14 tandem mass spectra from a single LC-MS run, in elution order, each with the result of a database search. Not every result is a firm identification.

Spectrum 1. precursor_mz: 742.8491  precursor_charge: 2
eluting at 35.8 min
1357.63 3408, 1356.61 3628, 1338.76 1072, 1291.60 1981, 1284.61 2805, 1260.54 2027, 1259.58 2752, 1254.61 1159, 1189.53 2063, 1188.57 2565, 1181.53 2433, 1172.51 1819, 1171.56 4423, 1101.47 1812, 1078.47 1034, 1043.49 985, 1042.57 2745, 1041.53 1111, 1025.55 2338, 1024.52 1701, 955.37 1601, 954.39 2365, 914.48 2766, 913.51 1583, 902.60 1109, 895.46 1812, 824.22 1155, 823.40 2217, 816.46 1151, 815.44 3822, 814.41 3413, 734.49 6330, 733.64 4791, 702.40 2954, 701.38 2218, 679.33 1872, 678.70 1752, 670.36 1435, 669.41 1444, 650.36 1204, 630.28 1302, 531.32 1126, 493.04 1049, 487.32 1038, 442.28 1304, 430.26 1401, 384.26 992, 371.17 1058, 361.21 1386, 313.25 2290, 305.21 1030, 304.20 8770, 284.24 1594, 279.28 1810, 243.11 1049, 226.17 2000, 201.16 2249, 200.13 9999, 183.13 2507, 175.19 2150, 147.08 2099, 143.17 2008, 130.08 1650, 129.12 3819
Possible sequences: {"KPASFMTSICDER": "good"}
Taxon: Homo sapiens
Fragment assignments:
- y1, 175.19
- b2, 226.17
- b3-H2O, 279.28
- y2, 304.20
- b4, 384.26
- b5, 531.32
- y11²⁺, 630.28
- prec-H2O²⁺, 733.64
- y7, 823.40
- y7 13C, 824.22
- y8, 954.39
- y8 13C, 955.37
- y9, 1101.47
- b11, 1181.53
- y10, 1188.57
- y10 13C, 1189.53
- y11, 1259.58
- y11 13C, 1260.54
- y12, 1356.61
- y12 13C, 1357.63

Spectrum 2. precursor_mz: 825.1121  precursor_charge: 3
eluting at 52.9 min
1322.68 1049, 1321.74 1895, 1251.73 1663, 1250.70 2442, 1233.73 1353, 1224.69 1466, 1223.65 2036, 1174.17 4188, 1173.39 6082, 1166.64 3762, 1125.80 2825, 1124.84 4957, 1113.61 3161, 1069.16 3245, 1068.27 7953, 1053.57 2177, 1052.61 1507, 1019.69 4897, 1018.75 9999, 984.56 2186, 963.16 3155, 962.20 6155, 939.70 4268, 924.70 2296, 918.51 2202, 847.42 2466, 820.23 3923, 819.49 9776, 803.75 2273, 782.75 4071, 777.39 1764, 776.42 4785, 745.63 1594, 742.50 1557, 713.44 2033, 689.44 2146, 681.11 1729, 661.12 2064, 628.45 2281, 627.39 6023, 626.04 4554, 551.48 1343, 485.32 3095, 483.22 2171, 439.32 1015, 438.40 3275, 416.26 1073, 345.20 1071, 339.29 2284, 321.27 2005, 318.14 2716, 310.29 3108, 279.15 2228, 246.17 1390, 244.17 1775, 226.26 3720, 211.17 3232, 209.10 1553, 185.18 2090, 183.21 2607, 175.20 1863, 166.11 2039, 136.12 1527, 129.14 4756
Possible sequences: {"KPLVLCGDLNVAHEEIDLRNPK": "good"}
Taxon: Homo sapiens
Fragment assignments:
- y1-H2O, 129.14
- b2-NH3, 209.10
- b2, 226.26
- y2, 244.17
- b3-H2O, 321.27
- b3, 339.29
- b4, 438.40
- b4 13C, 439.32
- b5, 551.48
- y10²⁺, 626.04
- y5, 627.39
- y5 13C, 628.45
- b13²⁺, 681.11
- y6, 742.50
- b14²⁺, 745.63
- y21³⁺, 782.75
- prec-H2O³⁺, 819.49
- b9, 939.70
- y17²⁺, 962.20
- y8, 984.56
- y18²⁺, 1018.75
- b10, 1053.57
- y19²⁺, 1068.27
- y9, 1113.61
- y20²⁺, 1124.84
- y21²⁺, 1173.39
- b12, 1223.65
- b12 13C, 1224.69
- y10-NH3, 1233.73
- y10, 1250.70
- y10 13C, 1251.73
- y11, 1321.74
- y11 13C, 1322.68

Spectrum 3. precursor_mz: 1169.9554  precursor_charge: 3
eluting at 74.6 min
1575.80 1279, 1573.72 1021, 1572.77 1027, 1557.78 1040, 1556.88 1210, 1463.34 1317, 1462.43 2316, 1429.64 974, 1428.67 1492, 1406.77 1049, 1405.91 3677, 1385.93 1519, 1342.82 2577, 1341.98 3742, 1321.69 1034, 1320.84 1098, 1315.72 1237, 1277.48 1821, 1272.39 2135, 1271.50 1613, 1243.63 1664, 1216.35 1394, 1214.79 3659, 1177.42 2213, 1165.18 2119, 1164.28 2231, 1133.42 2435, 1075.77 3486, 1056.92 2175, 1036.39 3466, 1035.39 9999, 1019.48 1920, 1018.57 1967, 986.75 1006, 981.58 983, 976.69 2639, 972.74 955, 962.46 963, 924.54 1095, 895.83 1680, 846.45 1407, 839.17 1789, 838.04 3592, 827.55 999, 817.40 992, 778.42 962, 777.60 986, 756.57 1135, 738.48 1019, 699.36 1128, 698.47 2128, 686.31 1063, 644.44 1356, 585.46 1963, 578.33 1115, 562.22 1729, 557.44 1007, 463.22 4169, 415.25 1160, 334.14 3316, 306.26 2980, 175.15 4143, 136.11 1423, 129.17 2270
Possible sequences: {"LKDEVLKETVSQRPGATVPTDFATFPSSAFLR": "good"}
Formula: C158H251N41O49; Calculated mass: 3506.8409 Da; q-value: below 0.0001; Taxon: Homo sapiens
Fragment assignments:
- y1, 175.15
- y8²⁺, 463.22
- a5, 557.44
- b10²⁺, 578.33
- b5, 585.46
- b12²⁺, 686.31
- b6, 698.47
- b6 13C, 699.36
- y7, 777.60
- y8, 924.54
- b27³⁺, 972.74
- b18²⁺, 976.69
- b20²⁺, 1075.77
- b21²⁺, 1133.42
- prec-H2O³⁺, 1164.28
- y22²⁺, 1177.42
- a11, 1214.79
- y11, 1243.63
- y24²⁺, 1277.48
- y25²⁺, 1341.98
- y26²⁺, 1405.91
- y27²⁺, 1462.43
- y14, 1556.88
- y14 13C, 1557.78

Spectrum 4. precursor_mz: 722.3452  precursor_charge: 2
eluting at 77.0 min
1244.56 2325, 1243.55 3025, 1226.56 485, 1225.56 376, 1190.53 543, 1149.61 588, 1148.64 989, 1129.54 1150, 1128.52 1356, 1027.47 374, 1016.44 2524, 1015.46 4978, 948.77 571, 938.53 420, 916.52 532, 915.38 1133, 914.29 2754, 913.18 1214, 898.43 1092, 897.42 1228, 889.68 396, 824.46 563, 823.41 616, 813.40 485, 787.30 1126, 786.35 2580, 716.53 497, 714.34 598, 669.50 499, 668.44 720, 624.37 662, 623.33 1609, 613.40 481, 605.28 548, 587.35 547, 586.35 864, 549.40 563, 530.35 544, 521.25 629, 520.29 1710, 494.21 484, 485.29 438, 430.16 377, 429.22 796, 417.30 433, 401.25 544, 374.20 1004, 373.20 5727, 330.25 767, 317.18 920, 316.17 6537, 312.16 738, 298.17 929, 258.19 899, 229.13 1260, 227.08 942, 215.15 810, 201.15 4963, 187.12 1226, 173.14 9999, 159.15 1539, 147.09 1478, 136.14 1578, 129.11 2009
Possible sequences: {"SLDLTQYCFPEK": "good"}
Taxon: Homo sapiens
Fragment assignments:
- y1-H2O, 129.11
- imm(Y), 136.14
- y1, 147.09
- a2, 173.14
- b2, 201.15
- y2-H2O, 258.19
- b3-H2O, 298.17
- b3, 316.17
- y3, 373.20
- y3 13C, 374.20
- a4, 401.25
- b4, 429.22
- y4, 520.29
- y4 13C, 521.25
- b5, 530.35
- y5-H2O, 605.28
- y5, 623.33
- y5 13C, 624.37
- y6, 786.35
- y6 13C, 787.30
- y7-NH3, 897.42
- y7, 914.29
- y7 13C, 915.38
- y8, 1015.46
- y8 13C, 1016.44
- y9, 1128.52
- y9 13C, 1129.54
- y10-H2O, 1225.56
- y10-NH3, 1226.56
- y10, 1243.55
- y10 13C, 1244.56

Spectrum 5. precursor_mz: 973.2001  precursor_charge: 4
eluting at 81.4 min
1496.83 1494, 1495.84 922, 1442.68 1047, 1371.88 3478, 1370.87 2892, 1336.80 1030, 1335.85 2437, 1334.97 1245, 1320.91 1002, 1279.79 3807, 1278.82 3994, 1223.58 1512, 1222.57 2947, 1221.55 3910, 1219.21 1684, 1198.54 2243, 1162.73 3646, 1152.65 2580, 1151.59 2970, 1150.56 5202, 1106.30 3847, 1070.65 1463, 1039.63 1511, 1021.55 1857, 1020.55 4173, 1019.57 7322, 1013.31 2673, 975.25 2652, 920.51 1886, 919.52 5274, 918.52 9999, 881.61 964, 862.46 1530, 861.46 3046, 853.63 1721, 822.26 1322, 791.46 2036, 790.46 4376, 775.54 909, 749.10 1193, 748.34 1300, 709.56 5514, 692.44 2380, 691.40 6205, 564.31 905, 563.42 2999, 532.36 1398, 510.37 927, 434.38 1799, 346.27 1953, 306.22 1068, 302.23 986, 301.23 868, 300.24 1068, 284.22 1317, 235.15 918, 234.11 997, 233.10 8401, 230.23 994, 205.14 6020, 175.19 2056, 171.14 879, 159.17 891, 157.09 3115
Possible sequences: {"TMIGEPMNFVHLTHIGSGEM[Oxidation]GAGDGLAMTGAVQEQMR": "tentative", "TMIGEPM[Oxidation]NFVHLTHIGSGEMGAGDGLAMTGAVQEQMR": "speculative"}
Taxon: Homo sapiens
Fragment assignments (first sequence):
- y1-H2O, 157.09
- y1, 175.19
- a2, 205.14
- b2, 233.10
- y2, 306.22
- b3, 346.27
- y3, 434.38
- y9²⁺, 510.37
- b5, 532.36
- y4, 563.42
- y4 13C, 564.31
- y5, 691.40
- y5 13C, 692.44
- y6, 790.46
- y6 13C, 791.46
- y7, 861.46
- y7 13C, 862.46
- y8, 918.52
- y8 13C, 919.52
- y20²⁺, 1013.31
- y9, 1019.57
- y9 13C, 1020.55
- y10, 1150.56
- y10 13C, 1151.59
- y11, 1221.55
- y11 13C, 1222.57
- b25²⁺, 1278.82
- b27²⁺ or b12, 1370.87

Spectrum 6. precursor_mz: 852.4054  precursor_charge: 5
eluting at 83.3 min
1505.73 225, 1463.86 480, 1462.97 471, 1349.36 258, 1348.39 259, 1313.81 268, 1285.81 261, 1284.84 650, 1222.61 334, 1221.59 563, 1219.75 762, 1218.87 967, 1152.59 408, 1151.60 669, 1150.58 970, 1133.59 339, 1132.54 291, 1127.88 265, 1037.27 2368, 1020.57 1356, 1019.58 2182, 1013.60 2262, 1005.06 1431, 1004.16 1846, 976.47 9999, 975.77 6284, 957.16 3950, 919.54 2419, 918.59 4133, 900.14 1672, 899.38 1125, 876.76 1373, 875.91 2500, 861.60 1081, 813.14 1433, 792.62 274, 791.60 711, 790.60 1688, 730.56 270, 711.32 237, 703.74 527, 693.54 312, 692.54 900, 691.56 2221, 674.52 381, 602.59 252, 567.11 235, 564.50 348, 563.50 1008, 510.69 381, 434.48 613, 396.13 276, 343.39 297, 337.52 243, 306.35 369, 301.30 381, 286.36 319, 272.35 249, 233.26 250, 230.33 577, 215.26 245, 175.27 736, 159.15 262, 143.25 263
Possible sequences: {"IDRTMIGEPMNFVHLTHIGSGEMGAGDGLAMTGAVQEQMR": "firm"}
Formula: C178H289N53O58S5; Calculated mass: 4256.9898 Da; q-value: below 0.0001; Taxon: Homo sapiens
Fragment assignments:
- y1, 175.27
- y2, 306.35
- y3, 434.48
- y4, 563.50
- y4 13C, 564.50
- y5-NH3, 674.52
- y5, 691.56
- y5 13C, 692.54
- b6, 730.56
- y6, 790.60
- y6 13C, 791.60
- b22³⁺, 813.14
- y7, 861.60
- b24³⁺, 875.91
- b25³⁺, 899.38
- y8, 918.59
- y8 13C, 919.54
- b28³⁺, 975.77
- y19²⁺, 976.47
- b9, 1013.60
- y9, 1019.58
- y9 13C, 1020.57
- b30³⁺, 1037.27
- y10, 1150.58
- y10 13C, 1151.60
- b22²⁺, 1218.87
- y11, 1221.59
- y11 13C, 1222.61
- b25²⁺, 1348.39
- b28²⁺, 1462.97

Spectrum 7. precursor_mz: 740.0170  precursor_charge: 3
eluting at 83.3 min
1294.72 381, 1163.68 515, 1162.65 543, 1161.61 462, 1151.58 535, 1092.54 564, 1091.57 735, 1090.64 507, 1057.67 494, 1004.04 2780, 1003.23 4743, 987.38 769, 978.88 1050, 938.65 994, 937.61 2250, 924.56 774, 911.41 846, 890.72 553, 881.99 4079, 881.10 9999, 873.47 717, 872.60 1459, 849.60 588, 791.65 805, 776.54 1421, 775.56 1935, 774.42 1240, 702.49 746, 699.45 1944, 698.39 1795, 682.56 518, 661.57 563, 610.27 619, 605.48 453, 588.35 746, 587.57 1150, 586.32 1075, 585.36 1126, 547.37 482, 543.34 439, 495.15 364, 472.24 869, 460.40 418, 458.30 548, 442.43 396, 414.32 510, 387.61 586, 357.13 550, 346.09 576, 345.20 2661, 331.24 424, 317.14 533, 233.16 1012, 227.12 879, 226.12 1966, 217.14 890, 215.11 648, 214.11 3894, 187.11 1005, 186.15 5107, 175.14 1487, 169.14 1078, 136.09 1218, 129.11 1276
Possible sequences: {"NVMIPIFHDMMDWEQRR": "firm"}
Formula: C97H148N28O26S3; Calculated mass: 2217.0282 Da; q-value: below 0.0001; Taxon: Homo sapiens
Fragment assignments:
- y1, 175.14
- a2, 186.15
- b2, 214.11
- a3, 317.14
- y2, 331.24
- b3, 345.20
- b4, 458.30
- y10²⁺, 702.49
- y5, 774.42
- y13²⁺, 881.10
- y14²⁺, 937.61
- y15²⁺, 1003.23
- y8, 1151.58

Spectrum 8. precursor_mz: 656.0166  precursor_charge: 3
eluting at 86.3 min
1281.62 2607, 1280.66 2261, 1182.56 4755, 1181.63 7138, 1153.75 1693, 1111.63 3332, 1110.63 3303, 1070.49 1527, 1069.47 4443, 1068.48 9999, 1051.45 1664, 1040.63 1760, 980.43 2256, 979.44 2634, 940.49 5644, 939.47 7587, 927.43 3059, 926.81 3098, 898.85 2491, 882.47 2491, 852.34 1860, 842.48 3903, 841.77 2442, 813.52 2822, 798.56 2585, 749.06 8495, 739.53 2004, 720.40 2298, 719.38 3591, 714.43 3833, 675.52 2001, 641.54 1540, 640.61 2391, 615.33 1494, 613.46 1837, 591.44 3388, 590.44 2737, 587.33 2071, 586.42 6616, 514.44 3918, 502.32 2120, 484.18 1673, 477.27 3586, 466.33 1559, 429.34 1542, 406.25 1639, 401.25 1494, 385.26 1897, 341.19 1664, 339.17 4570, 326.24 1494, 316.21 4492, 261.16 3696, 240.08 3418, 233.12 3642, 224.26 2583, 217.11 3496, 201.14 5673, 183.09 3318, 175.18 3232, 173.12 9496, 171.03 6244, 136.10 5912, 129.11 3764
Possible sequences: {"IGLSVSEVIEGYEIACRK": "good"}
Taxon: Homo sapiens
Fragment assignments:
- y1-H2O, 129.11
- imm(Y), 136.10
- b2, 171.03
- y3, 406.25
- y4, 477.27
- b10²⁺, 514.44
- y5, 590.44
- y10²⁺, 591.44
- b12-H2O²⁺, 615.33
- y6, 719.38
- y13²⁺, 749.06
- y14²⁺, 798.56
- y15²⁺, 841.77
- y7, 882.47
- y16²⁺, 898.85
- y17²⁺, 926.81
- y8, 939.47
- y8 13C, 940.49
- y9-NH3, 1051.45
- y9, 1068.48
- y9 13C, 1069.47
- y10, 1181.63
- y10 13C, 1182.56
- y11, 1280.66

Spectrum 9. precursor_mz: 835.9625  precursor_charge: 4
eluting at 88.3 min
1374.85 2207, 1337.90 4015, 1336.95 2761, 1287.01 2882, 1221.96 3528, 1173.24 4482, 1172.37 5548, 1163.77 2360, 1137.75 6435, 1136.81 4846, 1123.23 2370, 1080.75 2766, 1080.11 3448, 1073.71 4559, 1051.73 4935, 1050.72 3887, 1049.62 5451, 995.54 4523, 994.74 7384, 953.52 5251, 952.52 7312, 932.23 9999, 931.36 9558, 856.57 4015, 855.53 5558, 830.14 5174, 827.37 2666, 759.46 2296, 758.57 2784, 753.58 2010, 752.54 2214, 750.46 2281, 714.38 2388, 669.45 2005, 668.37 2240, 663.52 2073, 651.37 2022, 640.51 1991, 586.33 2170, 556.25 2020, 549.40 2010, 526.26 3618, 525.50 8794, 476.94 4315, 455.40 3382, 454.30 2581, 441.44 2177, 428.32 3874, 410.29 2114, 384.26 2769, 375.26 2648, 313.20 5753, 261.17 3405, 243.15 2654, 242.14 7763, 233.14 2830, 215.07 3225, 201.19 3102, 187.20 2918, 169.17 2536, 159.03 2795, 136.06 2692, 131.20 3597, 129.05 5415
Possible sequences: {"LQAAATLTEVANGIESLGVKPDLPPPPSKAPMK": "firm"}
Formula: C149H250N38O46S; Calculated mass: 3339.8112 Da; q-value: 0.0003; Taxon: Homo sapiens
Fragment assignments:
- y1-H2O, 129.05
- b2, 242.14
- b3, 313.20
- y3, 375.26
- b4, 384.26
- y8²⁺ or y4-H2O, 428.32
- b5, 455.40
- y9²⁺, 476.94
- y10²⁺, 525.50
- b6, 556.25
- b7-H2O, 651.37
- y19³⁺, 663.52
- y7, 758.57
- y16²⁺, 830.14
- y8, 855.53
- y9, 952.52
- y9 13C, 953.52
- y19²⁺, 994.74
- y10, 1049.62
- y10 13C, 1050.72
- y22²⁺, 1136.81
- b23-H2O²⁺, 1137.75
- y23²⁺, 1172.37
- y24²⁺, 1221.96
- y26²⁺, 1336.95
- y13, 1374.85

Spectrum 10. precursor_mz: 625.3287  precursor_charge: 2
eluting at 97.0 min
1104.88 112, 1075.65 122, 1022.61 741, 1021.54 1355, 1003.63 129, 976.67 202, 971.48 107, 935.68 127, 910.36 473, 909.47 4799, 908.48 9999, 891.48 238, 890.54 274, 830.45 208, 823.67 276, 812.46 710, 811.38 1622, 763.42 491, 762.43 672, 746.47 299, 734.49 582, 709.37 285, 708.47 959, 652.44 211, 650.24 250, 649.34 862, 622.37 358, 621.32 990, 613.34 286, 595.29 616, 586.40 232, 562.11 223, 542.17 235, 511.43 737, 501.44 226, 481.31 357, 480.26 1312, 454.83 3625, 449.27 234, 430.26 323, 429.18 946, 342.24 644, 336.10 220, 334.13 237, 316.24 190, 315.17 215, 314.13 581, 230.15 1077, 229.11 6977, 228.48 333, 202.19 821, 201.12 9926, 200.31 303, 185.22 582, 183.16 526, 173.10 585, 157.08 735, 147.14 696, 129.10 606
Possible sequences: {"DILPCLDGYLK": "good"}
Taxon: Homo sapiens
Fragment assignments:
- y1-H2O, 129.10
- y1, 147.14
- a2, 201.12
- b2, 229.11
- a3, 314.13
- b3, 342.24
- y8²⁺, 454.83
- y4, 480.26
- y4 13C, 481.31
- y9²⁺, 511.43
- b5, 542.17
- y5, 595.29
- y6, 708.47
- y6 13C, 709.37
- y7, 811.38
- y7 13C, 812.46
- y8-H2O, 890.54
- y8, 908.48
- y8 13C, 909.47
- y9, 1021.54
- y9 13C, 1022.61

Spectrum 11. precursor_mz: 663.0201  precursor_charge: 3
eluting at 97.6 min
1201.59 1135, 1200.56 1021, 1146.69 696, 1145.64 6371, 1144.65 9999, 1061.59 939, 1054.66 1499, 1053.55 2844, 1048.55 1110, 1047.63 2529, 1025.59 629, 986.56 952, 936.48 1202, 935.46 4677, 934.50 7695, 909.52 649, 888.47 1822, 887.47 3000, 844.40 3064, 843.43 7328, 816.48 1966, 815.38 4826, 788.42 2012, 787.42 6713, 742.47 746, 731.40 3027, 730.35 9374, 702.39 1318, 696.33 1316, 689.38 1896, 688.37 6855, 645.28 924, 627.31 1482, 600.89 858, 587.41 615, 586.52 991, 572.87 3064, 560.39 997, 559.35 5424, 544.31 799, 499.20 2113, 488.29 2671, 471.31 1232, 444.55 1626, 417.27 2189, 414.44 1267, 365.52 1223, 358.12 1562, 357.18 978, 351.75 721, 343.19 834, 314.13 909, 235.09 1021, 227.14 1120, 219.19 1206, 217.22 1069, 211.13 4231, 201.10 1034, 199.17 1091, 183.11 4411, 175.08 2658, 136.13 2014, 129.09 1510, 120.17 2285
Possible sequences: {"GRGIDQCIPLFVEAALER": "good"}
Taxon: Homo sapiens
Fragment assignments:
- imm(F), 120.17
- b3²⁺, 136.13
- y1, 175.08
- b6²⁺, 314.13
- y3, 417.27
- y4, 488.29
- b5, 499.20
- y5, 559.35
- y5 13C, 560.39
- y10²⁺, 572.87
- b11²⁺, 600.89
- b6, 627.31
- y6, 688.37
- y6 13C, 689.38
- a7, 702.39
- b7, 730.35
- b7 13C, 731.40
- y7, 787.42
- y7 13C, 788.42
- a8, 815.38
- b8, 843.43
- b8 13C, 844.40
- y16²⁺, 887.47
- y8, 934.50
- y8 13C, 935.46
- a10, 1025.59
- y9, 1047.63
- y9 13C, 1048.55
- b10, 1053.55
- b10 13C, 1054.66
- y10, 1144.65
- y10 13C, 1145.64
- b11, 1200.56

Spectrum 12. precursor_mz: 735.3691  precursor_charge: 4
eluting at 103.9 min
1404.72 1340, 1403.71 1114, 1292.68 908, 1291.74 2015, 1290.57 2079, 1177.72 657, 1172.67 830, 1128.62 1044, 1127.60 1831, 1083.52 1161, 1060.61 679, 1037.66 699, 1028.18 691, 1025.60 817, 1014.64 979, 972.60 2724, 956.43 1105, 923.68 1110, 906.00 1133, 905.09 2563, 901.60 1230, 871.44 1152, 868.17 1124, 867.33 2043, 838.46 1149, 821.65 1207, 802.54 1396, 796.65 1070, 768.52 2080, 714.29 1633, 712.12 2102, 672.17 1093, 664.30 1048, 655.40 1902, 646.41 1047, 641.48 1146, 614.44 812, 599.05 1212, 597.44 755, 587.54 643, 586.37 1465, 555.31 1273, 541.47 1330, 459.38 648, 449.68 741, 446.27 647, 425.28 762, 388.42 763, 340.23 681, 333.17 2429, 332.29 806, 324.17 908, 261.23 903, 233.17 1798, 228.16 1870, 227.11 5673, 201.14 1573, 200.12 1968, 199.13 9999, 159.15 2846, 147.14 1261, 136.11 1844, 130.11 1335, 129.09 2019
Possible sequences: {"LLLSPLHHADDWHLYFNMASMLWK": "firm"}
Formula: C139H200N34O33S2; Calculated mass: 2937.4458 Da; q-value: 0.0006; Taxon: Homo sapiens
Fragment assignments:
- y1-H2O, 129.09
- imm(Y), 136.11
- y1, 147.14
- imm(W), 159.15
- a2, 199.13
- b2, 227.11
- y2, 333.17
- b3, 340.23
- y3, 446.27
- y5, 664.30
- b13²⁺, 768.52
- y21³⁺, 867.33
- y22³⁺, 905.09
- y16²⁺, 1014.64
- b17-H2O²⁺, 1028.18
- y9, 1127.60
- y9 13C, 1128.62
- b20-H2O²⁺, 1172.67
- y10, 1290.57
- y10 13C, 1291.74
- y11, 1403.71

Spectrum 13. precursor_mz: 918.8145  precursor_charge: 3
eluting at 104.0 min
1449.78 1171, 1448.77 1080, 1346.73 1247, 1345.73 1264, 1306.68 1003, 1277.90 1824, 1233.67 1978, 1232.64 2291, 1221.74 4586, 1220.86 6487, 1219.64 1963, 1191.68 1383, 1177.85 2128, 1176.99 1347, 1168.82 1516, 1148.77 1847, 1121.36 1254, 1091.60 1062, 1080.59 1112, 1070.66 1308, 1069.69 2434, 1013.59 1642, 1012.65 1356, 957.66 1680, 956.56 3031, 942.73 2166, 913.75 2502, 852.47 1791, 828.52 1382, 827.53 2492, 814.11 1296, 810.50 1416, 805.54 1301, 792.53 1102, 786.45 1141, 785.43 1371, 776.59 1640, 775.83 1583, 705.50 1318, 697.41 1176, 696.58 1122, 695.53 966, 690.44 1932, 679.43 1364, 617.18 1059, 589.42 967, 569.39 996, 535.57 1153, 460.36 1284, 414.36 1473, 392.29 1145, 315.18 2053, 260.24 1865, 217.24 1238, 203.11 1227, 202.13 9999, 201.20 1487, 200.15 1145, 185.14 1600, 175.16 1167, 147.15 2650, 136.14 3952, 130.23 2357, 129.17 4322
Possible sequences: {"SNISNDQLHALLCIYLEHTESILK": "good"}
Taxon: Homo sapiens
Fragment assignments:
- y1-H2O, 129.17
- imm(Y), 136.14
- y1, 147.15
- b2-NH3, 185.14
- b2, 202.13
- y2, 260.24
- b3, 315.18
- y7²⁺, 414.36
- y4, 460.36
- y9²⁺, 535.57
- y5, 589.42
- y6, 690.44
- b13-H2O²⁺, 696.58
- b13²⁺, 705.50
- y20³⁺, 785.43
- y7-NH3, 810.50
- y7, 827.53
- y7 13C, 828.52
- y8, 956.56
- y8 13C, 957.66
- y9, 1069.69
- y9 13C, 1070.66
- b10, 1080.59
- b21²⁺, 1191.68
- y21²⁺, 1220.86
- y10, 1232.64
- y10 13C, 1233.67
- b12, 1306.68
- y11, 1345.73
- y11 13C, 1346.73
- y12, 1448.77
- y12 13C, 1449.78

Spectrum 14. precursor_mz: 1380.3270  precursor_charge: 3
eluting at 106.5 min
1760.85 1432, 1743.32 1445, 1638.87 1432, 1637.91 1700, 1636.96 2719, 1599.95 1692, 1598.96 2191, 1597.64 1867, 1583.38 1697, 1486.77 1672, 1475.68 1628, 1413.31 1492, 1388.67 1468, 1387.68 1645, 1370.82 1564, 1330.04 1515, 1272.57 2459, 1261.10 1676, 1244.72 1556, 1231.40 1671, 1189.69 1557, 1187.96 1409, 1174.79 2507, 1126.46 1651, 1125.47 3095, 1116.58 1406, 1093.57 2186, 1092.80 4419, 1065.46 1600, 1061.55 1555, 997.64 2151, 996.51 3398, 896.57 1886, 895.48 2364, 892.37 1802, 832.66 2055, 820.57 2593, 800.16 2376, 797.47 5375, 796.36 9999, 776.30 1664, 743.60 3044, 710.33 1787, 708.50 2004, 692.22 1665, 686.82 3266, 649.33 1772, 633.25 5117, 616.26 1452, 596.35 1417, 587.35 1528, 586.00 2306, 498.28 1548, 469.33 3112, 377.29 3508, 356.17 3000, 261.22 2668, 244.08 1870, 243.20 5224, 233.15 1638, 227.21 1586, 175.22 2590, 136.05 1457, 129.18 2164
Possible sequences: {"IELLGSYDPQKQLIIEDPYYGNDSDFETVYQQCVR": "good"}
Taxon: Homo sapiens
Fragment assignments:
- imm(Y), 136.05
- y1, 175.22
- b2, 243.20
- b3, 356.17
- y3, 377.29
- b4, 469.33
- y5-NH3, 616.26
- y5, 633.25
- b12²⁺, 686.82
- b13²⁺, 743.60
- b7, 776.30
- y6, 796.36
- y6 13C, 797.47
- b14²⁺, 800.16
- y7, 895.48
- y8, 996.51
- y8 13C, 997.64
- y18²⁺, 1092.80
- b10, 1116.58
- y9, 1125.47
- y9 13C, 1126.46
- b11, 1244.72
- y10, 1272.57
- y11, 1387.68
- y11 13C, 1388.67
- b14, 1598.96
- b14 13C, 1599.95
- y15, 1760.85

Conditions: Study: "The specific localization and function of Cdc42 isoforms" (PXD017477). The analysed material came from Homo sapiens. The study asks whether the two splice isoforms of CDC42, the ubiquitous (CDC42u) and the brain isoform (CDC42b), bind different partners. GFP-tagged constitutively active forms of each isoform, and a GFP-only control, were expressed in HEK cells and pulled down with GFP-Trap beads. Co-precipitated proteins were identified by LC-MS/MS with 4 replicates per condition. GFP-Trap pull-down from transfected HEK cell lysates, on-bead trypsin/LysC digestion, C18 StageTip desalting; nanoLC C18 50 cm, 100 min gradient, Orbitrap Fusion with HCD and ion-trap MS/MS; Sequest HT/Proteome Discoverer search results (.msf). Conditions of this sample: strain: HEK; material: cell lysate; extract: GFP-Trap immunoprecipitation, on-bead trypsin/LysC digest; time: 2 days after transfection. The sample was digested using trypsin. Fragmentation was carried out by HCD, with Orbitrap Fusion as the instrument. Fragment m/z values are accurate only to about 0.5.